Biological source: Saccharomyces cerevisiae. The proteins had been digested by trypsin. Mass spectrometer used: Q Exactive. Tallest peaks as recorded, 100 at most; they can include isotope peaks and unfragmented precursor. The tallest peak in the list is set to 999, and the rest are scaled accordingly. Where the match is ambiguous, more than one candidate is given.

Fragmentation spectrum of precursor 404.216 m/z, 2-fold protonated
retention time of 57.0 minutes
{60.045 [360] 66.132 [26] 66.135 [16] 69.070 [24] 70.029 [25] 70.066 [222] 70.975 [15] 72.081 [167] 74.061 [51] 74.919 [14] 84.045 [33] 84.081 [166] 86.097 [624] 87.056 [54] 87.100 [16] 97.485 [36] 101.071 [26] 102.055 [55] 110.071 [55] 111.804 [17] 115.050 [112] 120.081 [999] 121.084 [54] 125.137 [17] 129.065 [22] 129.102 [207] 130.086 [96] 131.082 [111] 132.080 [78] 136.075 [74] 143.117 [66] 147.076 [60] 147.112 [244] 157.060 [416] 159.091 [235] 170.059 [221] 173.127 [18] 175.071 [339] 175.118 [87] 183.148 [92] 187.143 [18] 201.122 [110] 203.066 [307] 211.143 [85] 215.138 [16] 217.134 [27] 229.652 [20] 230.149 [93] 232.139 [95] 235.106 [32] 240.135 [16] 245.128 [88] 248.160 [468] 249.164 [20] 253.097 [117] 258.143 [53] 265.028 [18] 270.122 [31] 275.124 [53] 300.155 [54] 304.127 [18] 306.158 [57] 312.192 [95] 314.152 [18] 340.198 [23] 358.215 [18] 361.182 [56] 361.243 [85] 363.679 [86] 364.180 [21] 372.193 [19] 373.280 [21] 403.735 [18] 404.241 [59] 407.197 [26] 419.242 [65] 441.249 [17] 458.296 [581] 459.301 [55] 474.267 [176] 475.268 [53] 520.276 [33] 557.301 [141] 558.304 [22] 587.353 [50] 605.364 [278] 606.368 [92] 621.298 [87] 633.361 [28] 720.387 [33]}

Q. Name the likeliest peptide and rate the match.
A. SDFPITK
Estimated confidence: 99%

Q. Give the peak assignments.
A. a1 = 60.045; imm. P = 70.066; imm. T = 74.061; imm. K-NH3 = 84.081; imm. L/I = 86.097; imm. L/I M+1 = 87.100; imm. F = 120.081; imm. F M+1 = 121.084; y1-H2O = 129.102; y1-NH3 = 130.086; y1 = 147.112; a2 = 175.071; PI-CO internal = 183.148; IT-CO internal = 187.143; b2 = 203.066; PI internal = 211.143; IT internal = 215.138; FP-CO internal = 217.134; y4²⁺ = 229.652; y2-H2O = 230.149; FP internal = 245.128; y2 = 248.160; y2 M+1 = 249.164; PIT internal = 312.192; y3 = 361.243; y4 = 458.296; y4 M+1 = 459.301; y5-H2O = 587.353; y5 = 605.364; y5 M+1 = 606.368; y6 = 720.387

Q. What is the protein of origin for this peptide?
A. U3 small nucleolar RNA-associated protein 22 (UTP22, P53254), residues 590 to 596.